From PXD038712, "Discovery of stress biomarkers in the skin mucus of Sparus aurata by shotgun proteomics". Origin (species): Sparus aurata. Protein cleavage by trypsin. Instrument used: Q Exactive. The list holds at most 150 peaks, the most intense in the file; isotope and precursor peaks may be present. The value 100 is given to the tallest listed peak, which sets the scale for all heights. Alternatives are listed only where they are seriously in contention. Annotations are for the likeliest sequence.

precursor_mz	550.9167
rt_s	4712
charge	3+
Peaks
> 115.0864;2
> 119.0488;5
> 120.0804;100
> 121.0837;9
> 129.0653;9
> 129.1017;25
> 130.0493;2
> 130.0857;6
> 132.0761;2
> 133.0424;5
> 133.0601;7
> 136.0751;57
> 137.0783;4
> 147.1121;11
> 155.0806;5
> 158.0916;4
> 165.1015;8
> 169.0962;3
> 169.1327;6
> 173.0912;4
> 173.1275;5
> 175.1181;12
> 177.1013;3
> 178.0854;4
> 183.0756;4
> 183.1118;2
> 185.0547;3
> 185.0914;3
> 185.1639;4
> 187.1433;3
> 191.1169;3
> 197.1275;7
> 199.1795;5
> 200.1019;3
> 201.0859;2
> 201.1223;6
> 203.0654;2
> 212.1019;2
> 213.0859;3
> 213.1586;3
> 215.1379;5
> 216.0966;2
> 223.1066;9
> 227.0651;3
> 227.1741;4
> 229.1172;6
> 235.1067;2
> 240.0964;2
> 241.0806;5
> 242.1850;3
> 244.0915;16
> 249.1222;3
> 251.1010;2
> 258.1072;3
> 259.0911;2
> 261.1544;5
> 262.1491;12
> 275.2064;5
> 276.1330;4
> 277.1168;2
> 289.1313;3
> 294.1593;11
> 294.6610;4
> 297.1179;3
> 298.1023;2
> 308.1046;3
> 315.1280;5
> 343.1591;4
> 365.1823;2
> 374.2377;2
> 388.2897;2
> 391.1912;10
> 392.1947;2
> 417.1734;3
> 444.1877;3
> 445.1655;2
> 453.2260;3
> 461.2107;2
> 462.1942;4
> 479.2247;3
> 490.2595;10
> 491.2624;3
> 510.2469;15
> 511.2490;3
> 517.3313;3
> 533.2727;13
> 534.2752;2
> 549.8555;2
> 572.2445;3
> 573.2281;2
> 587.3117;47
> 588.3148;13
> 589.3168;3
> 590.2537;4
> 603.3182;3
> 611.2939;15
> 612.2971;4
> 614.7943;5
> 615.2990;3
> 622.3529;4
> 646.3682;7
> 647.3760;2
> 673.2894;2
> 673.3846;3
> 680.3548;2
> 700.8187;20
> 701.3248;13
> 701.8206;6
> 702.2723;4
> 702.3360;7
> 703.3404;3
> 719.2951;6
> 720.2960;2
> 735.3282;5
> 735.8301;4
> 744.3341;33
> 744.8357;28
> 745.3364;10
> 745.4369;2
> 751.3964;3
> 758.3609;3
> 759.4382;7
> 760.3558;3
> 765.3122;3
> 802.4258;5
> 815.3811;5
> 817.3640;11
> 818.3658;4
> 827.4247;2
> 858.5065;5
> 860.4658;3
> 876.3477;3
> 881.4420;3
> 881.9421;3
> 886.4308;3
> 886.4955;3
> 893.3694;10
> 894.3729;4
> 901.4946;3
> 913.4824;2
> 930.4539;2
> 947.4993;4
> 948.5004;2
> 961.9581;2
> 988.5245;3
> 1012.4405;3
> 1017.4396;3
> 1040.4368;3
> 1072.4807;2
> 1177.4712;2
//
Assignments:
- 120.0804: imm(F)
- 121.0837: imm(F) 13C
- 136.0751: imm(Y)
- 137.0783: imm(Y) 13C
- 158.0916: y1-NH3
- 173.0912: EA-CO internal
- 175.1181: y1
- 183.0756: EA-H2O internal
- 201.0859: EA internal
- 223.1066: a2
- 240.0964: GEA-H2O internal
- 249.1222: FT internal
- 251.1010: b2
- 258.1072: GEA internal
- 289.1313: y2-NH3
- 315.1280: GEAG internal
- 453.2260: y3
- 510.2469: y4
- 511.2490: y4 13C
- 611.2939: y5
- 612.2971: y5 13C
- 614.7943: y11++
- 615.2990: y11++ 13C
- 673.2894: b13++
- 700.8187: y13++
- 701.3248: y13++ 13C
- 701.8206: y13++ 13C2
- 735.3282: y14-H2O++
- 735.8301: y14-H2O++ 13C
- 744.3341: y14++
- 744.8357: y14++ 13C
- 745.3364: y14++ 13C2
- 758.3609: y6
- 765.3122: b7
- 815.3811: y7
- 876.3477: b9-NH3
- 893.3694: b9
- 894.3729: b9 13C
- 1012.4405: a10
- 1040.4368: b10
- 1072.4807: y10
Suggested sequence: YSGDRGEAGFTGFMR
Match confidence: 0.99
Modifications: none; Calculated monoisotopic mass: 1649.7256 Da; Taxon: Sparus aurata; Order taken from the database: G3-D4, G6-E7
Likely also present: GAFC(+57.02)DDDRITVSDVEEIKK (4+, m/z 550.02): b2 129.0653, y1 147.1121, y2 275.2064, b3 276.1330, y3 388.2897, y4 517.3313, y6 745.4369, y7 860.4658, y8 947.4993